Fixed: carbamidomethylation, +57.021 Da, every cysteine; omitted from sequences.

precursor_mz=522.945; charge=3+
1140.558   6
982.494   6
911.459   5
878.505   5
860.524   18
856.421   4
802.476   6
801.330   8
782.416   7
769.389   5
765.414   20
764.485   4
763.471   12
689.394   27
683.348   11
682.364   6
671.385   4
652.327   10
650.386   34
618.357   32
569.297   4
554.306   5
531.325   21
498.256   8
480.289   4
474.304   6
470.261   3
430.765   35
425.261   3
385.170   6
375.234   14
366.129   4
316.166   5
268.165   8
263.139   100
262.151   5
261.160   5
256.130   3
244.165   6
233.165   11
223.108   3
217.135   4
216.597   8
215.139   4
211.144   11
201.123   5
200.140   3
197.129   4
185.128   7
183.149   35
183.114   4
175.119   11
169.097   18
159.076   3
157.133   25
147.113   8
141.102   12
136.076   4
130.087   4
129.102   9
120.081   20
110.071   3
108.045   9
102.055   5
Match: QVIEQLSSGFFSPK
Match probability: 90%
Runners-up: nothing close
Modified residues: none
Molecular formula: C72H111N17O22
Matched intensity: 10%
Protein match: Glycogen phosphorylase, muscle form (PYGM, P11217)
Residues: 741-754
Protein's organism: Homo sapiens
Explained peaks:
1140.558   6 ?
982.494   6 ?
911.459   5 ?
878.505   5 ?
860.524   18 ?
856.421   4 y8
802.476   6 ?
801.330   8 ?
782.416   7 ?
769.389   5 y7
765.414   20 ?
764.485   4 ?
763.471   12 ?
689.394   27 ?
683.348   11 ?
682.364   6 ?
671.385   4 ?
652.327   10 ?
650.386   34 ?
618.357   32 ?
569.297   4 ?
554.306   5 ?
531.325   21 ?
498.256   8 ?
480.289   4 ?
474.304   6 ?
470.261   3 b4
430.765   35 ?
425.261   3 ?
385.170   6 ?
375.234   14 ?
366.129   4 ?
316.166   5 ?
268.165   8 ?
263.139   100 ?
262.151   5 ?
261.160   5 ?
256.130   3 ?
244.165   6 y2
233.165   11 ?
223.108   3 ?
217.135   4 ?
216.597   8 ?
215.139   4 ?
211.144   11 ?
201.123   5 ?
200.140   3 a2
197.129   4 ?
185.128   7 ?
183.149   35 ?
183.114   4 ?
175.119   11 ?
169.097   18 ?
159.076   3 ?
157.133   25 ?
147.113   8 y1
141.102   12 ?
136.076   4 ?
130.087   4 y1-17
129.102   9 y1-18
120.081   20 imm. F
110.071   3 ?
108.045   9 ?
102.055   5 imm. E
Probable co-eluting peptide: APVPASELLASGVLSR (3+, m/z 522.97): b2 169.10, y1 175.12, y2 262.15, b3 268.17, y3 375.23, y4 474.30, y5 531.33, y6 618.36, b7 652.33, y7 689.39, b8 765.41, y8 802.48, b9 878.51

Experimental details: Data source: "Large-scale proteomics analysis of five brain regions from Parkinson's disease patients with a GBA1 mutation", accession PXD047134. Sampled organism(s): Homo sapiens. Conditions of this sample: material: brain tissue; clinical group: idiopathic Parkinson's disease. The enzyme used for digestion was trypsin. How were the spectra acquired? On Q Exactive HF, using HCD.